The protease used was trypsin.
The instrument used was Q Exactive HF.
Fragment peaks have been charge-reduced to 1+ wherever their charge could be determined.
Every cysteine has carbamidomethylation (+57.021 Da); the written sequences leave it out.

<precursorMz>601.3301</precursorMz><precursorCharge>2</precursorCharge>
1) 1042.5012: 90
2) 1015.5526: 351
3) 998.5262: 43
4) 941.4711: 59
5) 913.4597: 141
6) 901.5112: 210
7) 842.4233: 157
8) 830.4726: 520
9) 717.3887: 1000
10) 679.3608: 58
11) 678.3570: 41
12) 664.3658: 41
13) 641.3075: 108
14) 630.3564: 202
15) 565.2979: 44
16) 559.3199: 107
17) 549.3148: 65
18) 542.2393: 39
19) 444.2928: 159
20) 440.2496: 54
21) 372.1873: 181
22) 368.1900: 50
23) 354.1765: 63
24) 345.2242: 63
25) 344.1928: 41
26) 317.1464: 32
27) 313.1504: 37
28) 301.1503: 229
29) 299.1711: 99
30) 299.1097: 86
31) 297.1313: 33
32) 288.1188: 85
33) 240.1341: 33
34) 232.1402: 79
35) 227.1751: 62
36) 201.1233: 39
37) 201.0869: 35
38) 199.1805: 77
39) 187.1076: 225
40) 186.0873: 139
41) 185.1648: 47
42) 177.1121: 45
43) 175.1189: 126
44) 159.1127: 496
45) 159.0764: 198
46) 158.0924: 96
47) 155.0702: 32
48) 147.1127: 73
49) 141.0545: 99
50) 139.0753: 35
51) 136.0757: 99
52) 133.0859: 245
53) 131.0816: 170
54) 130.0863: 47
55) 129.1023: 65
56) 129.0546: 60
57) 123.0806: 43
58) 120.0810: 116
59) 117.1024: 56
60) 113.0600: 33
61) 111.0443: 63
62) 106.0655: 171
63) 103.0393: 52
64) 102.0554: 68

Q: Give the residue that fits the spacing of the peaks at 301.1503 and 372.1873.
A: The gap amounts to 71.0370; the matching residue is alanine (A) at residue mass 71.0371.

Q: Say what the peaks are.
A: [(175.1189, "y1 +R"), (232.1402, "y2 +G"), (345.2242, "y3 +L"), (444.2928, "y4 +V"), (559.3199, "y5 +D"), (630.3564, "y6 +A"), (717.3887, "y7 +S"), (830.4726, "y8 +L"), (901.5112, "y9 +A"), (1015.5526, "y10 +N"), (187.1076, "b2 +SV"), (301.1503, "b3 +N"), (372.1873, "b4 +A"), (158.0924, "y1-NH3"), (998.5262, "y10-NH3"), (354.1765, "b4-H2O"), (159.1127, "a2"), (344.1928, "a4"), (131.0816, "internal SA-CO"), (159.0764, "internal SA"), (186.0873, "internal NA"), (201.1233, "internal LS"), (299.1711, "internal NAL")]

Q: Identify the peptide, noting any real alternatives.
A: SVNALSADVLGR
How sure: 99%
Other candidates: -

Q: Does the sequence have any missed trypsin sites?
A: Missed sites: 0.

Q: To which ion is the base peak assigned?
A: That's y7 at m/z 717.3887, in other words the last 7 residues (SADVLGR), charge 1+.

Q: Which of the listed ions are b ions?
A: b2, b3 and b4.

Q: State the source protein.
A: T-complex protein 1 subunit eta (CCT7, Q99832), residues 333 to 344.